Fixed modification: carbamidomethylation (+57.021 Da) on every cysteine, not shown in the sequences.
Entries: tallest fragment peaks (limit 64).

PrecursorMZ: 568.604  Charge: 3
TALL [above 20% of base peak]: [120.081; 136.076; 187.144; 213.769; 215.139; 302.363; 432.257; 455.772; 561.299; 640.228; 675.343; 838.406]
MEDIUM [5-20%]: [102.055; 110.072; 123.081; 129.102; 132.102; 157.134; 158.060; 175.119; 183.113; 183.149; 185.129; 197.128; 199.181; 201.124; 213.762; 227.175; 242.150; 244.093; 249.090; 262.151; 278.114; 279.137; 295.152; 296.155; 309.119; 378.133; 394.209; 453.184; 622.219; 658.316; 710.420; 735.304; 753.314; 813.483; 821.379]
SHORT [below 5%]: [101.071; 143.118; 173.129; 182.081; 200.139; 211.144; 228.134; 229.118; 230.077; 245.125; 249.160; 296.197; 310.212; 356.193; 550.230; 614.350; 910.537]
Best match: M[+15.9949]TEFDILYNEGISR (0.99)
Calculated mass: 1702.7872 Da
From protein: Protein RecA (recA, Q05358)
Species: Legionella pneumophila
Residues the ladder does not order: M1-T2, F4-D5, G11-I12
Fragment ions: 136.08 Imm-Y, 432.26 y4, 675.34 y6, 838.41 y7, 120.08 Imm-F, 561.30 y5, 640.23 b5, 175.12 y1, 821.38 y7-NH3, 753.31 b6, 262.15 y2, 249.09 b2, 201.12 int IS, 199.18 int IL-CO, 735.30 b6-H2O, 244.09 int NE, 378.13 b3, 227.18 int IL, 183.11 int IS-H2O, 622.22 b5-H2O, 278.11 int YN, 658.32 y6-NH3, 102.06 Imm-E, 245.13 y2-NH3, 173.13 int IS-CO, 229.12 int DI

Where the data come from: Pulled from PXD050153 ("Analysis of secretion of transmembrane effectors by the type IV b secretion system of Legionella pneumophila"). Taxon: Legionella pneumophila. Proteins were digested with trypsin. Fragmentation: HCD; instrument: Q Exactive.